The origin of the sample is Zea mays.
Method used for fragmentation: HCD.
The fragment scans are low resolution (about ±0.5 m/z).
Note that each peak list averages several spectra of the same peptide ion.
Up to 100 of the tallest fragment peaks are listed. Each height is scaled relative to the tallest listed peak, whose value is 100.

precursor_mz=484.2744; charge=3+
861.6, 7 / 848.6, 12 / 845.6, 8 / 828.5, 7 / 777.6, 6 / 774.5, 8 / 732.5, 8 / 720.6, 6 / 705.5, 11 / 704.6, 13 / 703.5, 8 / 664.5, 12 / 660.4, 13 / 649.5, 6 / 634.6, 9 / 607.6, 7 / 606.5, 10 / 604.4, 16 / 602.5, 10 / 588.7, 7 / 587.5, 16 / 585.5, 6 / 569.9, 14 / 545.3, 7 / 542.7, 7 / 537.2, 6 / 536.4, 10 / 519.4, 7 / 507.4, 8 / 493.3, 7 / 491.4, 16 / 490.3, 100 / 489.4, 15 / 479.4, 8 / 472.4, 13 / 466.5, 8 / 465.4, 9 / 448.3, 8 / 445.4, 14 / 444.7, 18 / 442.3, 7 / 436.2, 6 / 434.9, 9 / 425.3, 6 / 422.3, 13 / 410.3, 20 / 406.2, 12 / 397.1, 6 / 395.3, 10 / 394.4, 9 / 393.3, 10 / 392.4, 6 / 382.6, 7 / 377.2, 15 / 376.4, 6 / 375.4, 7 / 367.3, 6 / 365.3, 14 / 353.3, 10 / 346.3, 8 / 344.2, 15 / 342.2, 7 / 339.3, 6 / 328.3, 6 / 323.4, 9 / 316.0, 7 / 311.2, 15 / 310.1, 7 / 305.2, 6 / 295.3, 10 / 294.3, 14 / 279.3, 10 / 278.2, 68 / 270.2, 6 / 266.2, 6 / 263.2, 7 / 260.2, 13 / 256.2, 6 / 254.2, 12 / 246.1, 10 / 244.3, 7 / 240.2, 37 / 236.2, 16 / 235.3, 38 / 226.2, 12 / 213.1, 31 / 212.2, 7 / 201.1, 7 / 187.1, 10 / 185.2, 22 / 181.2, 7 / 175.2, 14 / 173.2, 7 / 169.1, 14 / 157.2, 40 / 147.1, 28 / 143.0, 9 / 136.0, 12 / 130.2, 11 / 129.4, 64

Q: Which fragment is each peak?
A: 147.1 y1 | 278.2 y2 | 393.3 y3 | 490.3 y4 | 660.4 y6 | 569.9 y11(2+) | 185.2 b2 | 410.3 b4 | 507.4 b5 | 254.2 b5(2+) | 606.5 b6 | 339.3 b7(2+) | 848.6 b9 | 587.5 b12(2+) | 260.2 y2-18 | 392.4 b4-18 | 157.2 a2 | 774.5 y7 or b8-17 | 491.4 y4 13C

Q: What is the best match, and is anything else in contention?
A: AIKPPVANGIPDMK
How sure: almost certain, 99%